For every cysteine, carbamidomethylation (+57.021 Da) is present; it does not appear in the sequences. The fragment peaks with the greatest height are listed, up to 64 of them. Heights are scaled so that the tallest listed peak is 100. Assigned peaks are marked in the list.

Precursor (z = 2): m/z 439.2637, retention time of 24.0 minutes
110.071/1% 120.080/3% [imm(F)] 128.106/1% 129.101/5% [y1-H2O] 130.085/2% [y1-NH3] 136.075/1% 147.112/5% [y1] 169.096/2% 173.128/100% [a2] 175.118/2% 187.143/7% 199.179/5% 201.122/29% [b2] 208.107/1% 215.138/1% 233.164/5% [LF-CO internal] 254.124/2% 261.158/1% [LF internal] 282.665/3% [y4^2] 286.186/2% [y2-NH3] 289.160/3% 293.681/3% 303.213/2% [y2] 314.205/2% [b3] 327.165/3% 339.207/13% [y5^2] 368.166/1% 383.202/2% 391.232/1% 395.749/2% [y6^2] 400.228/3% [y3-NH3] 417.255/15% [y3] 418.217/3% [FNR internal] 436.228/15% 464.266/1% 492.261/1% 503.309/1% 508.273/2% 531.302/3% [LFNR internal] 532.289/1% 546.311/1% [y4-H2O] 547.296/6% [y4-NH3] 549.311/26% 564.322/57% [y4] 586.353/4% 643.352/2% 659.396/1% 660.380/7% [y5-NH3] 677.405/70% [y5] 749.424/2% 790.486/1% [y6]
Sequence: SLLFNRK (0.99)
PTMs: none
Chemical formula: C40H68N12O10
Calculated monoisotopic mass: 876.5181 Da
Precursor mass error: -6.0 ppm
Matched intensity: 78%
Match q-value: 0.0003
Protein: Hypothetical lipoprotein (Fjoh_0711, A5FM19)
Protein positions: 146-152
Residues the ladder does not order: none

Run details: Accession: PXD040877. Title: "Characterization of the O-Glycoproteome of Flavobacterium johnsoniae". The specimen is from Flavobacterium johnsoniae UW101. Experimental condition: strain: UW101; material: soluble fraction; extract: SDS-PAGE gel bands, trypsin digest. The proteins were cleaved with trypsin. The instrument was Orbitrap Fusion Lumos.